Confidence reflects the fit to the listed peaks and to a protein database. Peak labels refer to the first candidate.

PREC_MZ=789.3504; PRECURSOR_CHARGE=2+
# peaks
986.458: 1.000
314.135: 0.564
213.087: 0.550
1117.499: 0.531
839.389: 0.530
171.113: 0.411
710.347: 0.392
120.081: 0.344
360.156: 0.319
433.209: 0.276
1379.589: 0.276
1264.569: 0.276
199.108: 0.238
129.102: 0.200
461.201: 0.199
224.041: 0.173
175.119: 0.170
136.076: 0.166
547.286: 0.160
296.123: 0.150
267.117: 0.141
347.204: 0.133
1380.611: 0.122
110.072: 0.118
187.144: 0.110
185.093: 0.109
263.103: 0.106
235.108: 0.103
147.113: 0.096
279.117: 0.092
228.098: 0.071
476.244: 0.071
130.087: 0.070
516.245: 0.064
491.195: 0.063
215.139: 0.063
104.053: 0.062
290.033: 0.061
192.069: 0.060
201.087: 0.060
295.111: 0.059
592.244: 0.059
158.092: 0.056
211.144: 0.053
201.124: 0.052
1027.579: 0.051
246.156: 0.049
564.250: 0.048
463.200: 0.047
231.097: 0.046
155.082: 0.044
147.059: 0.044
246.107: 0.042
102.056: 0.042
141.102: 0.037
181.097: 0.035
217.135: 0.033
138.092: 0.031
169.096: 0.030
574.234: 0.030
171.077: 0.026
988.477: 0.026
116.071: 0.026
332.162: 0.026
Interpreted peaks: 102.056: Imm-E, 104.053: Imm-M, 120.081: Imm-F, 136.076: Imm-Y, 158.092: y1-NH3, 171.113: a2, 175.119: y1, 181.097: b2-H2O, 185.093: internal PD-CO, 199.108: b2, 201.087: internal AE, 213.087: internal PD, 231.097: internal ET, 235.108: internal YA, 246.156: y2, 263.103: internal DF, 279.117: internal FM, 296.123: b3-H2O, 314.135: b3, 347.204: y3, 360.156: internal PDF, 433.209: a4, 461.201: b4, 476.244: y4, 491.195: internal PDFM, 547.286: y5, 564.250: a5, 574.234: b5-H2O, 592.244: b5, 710.347: y6, 839.389: y7, 986.458: y8, 1117.499: y9, 1264.569: y10, 1379.589: y11
Proposed sequence: TPDFMFEYAETAR [0.99]
Share of listed intensity explained: 80%
Backbone bonds with an ion: 11 of 12
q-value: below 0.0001
Source protein: N5-carboxyaminoimidazole ribonucleotide mutase (purE, P12044)
Order taken from the database: T1-P2

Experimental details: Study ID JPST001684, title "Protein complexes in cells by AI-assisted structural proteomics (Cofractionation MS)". Species: Bacillus subtilis subsp. subtilis str. 168. Sample details: strain: 168. Protein digestion was performed with trypsin. The instrument used was Q Exactive.